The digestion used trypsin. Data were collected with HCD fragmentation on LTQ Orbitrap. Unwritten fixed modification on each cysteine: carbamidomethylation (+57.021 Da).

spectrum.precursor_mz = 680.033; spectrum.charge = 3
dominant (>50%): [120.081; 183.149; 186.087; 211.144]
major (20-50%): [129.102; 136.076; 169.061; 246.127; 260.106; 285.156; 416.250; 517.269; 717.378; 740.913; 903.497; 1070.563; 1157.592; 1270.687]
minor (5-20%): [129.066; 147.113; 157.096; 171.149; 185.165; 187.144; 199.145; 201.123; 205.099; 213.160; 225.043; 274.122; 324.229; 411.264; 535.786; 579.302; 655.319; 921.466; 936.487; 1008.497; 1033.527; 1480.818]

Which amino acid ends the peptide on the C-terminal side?
Lysine, i.e. K.

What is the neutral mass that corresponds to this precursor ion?
2037.077 Da, where the mass equals 3 times (m/z − 1.00728).

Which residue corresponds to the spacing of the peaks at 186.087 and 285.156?
The interval measures 99.069 and matches valine (V), residue mass 99.068.

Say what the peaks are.
129.102 [y1-H2O]; 147.113 [y1]; 169.061 [b2-NH3]; 186.087 [b2]; 285.156 [b3]; 324.229 [LPI internal]; 416.250 [y4]; 535.786 [y9(2+)]; 579.302 [y10(2+)]; 655.319 [b6]; 740.913 [y13(2+)]; 1070.563 [y9]; 1157.592 [y10]; 1270.687 [y11]; 1480.818 [y13]

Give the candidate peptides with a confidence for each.
GQVCLPIISPENWKPATK
Posterior probability: 99%
Next best: n/a

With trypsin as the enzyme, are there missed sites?
Zero.